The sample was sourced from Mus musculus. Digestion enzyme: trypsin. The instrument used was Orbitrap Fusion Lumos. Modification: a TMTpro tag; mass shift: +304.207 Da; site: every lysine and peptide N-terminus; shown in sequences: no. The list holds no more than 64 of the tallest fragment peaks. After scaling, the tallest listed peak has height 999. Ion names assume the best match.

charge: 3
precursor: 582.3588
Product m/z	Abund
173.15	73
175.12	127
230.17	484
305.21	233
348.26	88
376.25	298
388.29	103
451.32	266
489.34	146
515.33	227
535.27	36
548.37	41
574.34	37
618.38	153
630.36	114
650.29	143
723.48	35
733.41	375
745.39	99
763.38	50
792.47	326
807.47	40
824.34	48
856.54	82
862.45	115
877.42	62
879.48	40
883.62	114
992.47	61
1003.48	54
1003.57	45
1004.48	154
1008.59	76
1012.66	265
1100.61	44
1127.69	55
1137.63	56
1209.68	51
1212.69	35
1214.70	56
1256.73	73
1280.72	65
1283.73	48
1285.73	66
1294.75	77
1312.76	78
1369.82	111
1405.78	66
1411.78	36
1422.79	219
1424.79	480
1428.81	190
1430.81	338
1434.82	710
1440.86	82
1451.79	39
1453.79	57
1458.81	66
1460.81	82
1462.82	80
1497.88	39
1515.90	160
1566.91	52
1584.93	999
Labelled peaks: y1 +K 451.32, y2 +K 883.62, y3 +E 1012.66, y4 +D 1127.69, y5 +E 1256.73, y6 +L 1369.82, b1 +A 376.25, b2 +L 489.34, b3 +E 618.38, b4 +D 733.41, b5 +E 862.45, b6 +K 1294.75, a1 348.26, whole tag 305.21
Leading candidate: ALEDEKK
How sure: high
Also possible: none found
Modifications: only the fixed ones
Molecular formula: C59[13C]21H136N12[15N]6O23
Precursor mass error: -0.4 ppm
Cleavages seen: 6 of 6
Protein match: Guanylate cyclase soluble subunit beta-1 (Gucy1b1, O54865)